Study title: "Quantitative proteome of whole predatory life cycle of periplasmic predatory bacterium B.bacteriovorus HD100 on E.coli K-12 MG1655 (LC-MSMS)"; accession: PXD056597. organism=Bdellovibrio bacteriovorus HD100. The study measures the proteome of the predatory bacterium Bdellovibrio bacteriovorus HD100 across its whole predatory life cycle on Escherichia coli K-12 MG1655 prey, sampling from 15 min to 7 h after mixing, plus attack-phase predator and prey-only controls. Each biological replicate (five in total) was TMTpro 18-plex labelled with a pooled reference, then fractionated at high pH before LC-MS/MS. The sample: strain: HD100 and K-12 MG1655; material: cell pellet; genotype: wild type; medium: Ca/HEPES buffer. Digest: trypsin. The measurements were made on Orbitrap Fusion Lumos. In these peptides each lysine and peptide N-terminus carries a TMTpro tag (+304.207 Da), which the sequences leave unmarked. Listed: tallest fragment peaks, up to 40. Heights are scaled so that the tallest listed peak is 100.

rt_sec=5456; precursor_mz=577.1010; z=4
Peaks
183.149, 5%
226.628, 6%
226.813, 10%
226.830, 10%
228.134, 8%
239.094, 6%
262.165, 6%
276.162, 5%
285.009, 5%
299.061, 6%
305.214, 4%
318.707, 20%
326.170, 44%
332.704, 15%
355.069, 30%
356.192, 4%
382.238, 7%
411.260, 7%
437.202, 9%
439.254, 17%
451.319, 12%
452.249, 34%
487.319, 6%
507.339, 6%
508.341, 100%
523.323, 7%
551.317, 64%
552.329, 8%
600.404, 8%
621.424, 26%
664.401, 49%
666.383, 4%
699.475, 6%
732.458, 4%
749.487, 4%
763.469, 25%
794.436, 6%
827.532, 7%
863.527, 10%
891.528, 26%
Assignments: y1 (451.319), y2 (508.341), y3 (621.424), y4 (749.487), y5 (863.527), b1 (452.249), b2 (551.317), b3 (664.401), b4 (763.469), b5 (891.528), y4-NH3 (732.458), b2-CH4SO (487.319), b3-CH4SO (600.404), b4-CH4SO (699.475), b5-CH4SO (827.532), a2 (523.323), int. VQ (228.134), int. PLD (326.170), int. LNQ (356.192), int. PLDL (439.254), int. PLDLLN (666.383), cleaved tag (305.214)
Likeliest peptide: M[+15.9949]VIVQPLDLLNQIGK
Estimated confidence: firm
Close rivals: none
Modified residues: oxidation on M1
Chemical formula: C92[13C]14H183N21[15N]4O28S
Precursor error: +0.6 ppm
Matched intensity: 74%
Neutral mass: 2304.375 Da